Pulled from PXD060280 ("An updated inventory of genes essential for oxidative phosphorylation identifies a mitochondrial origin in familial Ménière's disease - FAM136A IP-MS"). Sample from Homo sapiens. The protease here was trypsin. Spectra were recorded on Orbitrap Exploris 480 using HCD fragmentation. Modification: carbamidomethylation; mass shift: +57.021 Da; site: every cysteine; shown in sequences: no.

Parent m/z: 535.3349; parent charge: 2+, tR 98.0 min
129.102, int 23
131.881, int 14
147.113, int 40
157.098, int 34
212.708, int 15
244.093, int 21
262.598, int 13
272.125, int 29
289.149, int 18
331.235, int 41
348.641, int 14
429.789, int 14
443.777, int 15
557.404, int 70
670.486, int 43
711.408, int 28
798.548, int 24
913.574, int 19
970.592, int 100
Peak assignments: 147.113 [y1+] | 331.235 [y3+] | 557.404 [y5+] | 670.486 [y6+] | 798.548 [y7+] | 913.574 [y8+] | 970.592 [y9+] | 157.098 [b2+] | 272.125 [b3+] | 129.102 [a2+] | 244.093 [int. DQ]
Hits:
- VGDQILLAIK, probability 99%
Formula: C49H88N12O14
Calculated monoisotopic mass: 1068.6543 Da
Precursor error: +0.9 ppm
Share of listed intensity explained: 77%
Bonds covered: 7 of 9
Species: Homo sapiens
Residues the ladder does not order: A8-I9